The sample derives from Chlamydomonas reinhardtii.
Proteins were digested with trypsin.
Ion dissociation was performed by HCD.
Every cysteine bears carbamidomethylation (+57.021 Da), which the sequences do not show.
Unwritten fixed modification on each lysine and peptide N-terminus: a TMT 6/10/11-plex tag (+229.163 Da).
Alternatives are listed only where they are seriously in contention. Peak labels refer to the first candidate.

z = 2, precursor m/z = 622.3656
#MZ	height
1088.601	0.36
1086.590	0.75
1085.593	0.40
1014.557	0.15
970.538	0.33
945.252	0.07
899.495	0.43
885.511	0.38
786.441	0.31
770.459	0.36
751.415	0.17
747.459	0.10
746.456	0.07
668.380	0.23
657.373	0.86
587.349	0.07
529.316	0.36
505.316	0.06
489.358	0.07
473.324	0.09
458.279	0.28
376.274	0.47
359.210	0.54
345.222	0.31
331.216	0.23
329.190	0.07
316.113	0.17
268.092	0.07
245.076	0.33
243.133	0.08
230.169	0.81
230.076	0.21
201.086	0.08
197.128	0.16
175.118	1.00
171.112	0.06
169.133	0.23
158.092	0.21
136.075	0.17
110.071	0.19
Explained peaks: y1 (175.118) | y3 (345.222) | y5 (587.349) | y7 (786.441) | y8 (885.511) | b1 (359.210) | b2 (458.279) | b3 (529.316) | b4 (657.373) | b5 (770.459) | b6 (899.495) | b7 (970.538) | y1-NH3 (158.092) | a1 (331.216) | internal VA (171.112) | internal EA (201.086) | internal LE (243.133) | cleaved tag (230.169)
Peptide call: EVAQLEAVR
Match confidence: firm
PTMs: only the fixed ones
Elemental formula: C51[13C]4H95N14[15N]O17
Precursor mass error: +2.5 ppm
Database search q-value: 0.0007
Source protein: Tektin (CHLREDRAFT_24358, A8J8F6)
Precursor neutral mass: 1242.717 Da
Residues whose order the peaks leave open: none